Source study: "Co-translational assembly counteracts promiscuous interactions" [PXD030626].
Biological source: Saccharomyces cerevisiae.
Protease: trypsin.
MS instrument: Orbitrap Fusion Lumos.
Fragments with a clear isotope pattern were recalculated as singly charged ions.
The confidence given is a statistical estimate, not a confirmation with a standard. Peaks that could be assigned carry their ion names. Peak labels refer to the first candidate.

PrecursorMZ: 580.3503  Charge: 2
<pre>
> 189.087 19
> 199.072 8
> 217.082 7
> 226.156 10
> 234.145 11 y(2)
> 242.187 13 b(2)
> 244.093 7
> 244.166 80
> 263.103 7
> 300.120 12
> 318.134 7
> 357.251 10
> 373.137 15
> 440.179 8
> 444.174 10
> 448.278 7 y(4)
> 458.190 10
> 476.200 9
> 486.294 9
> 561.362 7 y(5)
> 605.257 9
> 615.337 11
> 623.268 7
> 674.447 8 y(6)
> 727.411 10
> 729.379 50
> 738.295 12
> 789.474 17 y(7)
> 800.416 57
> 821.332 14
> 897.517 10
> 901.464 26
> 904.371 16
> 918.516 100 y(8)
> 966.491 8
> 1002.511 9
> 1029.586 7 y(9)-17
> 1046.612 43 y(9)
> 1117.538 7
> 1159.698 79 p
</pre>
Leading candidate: LKEDILTISK 99%
Modified residues: none
Error: +0.0 ppm
Intensity explained: 38%
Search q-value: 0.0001
Protein's organism: Saccharomyces cerevisiae
Neutral mass: 1158.686 Da
Stretches of unproven order: T7-I8, S9-K10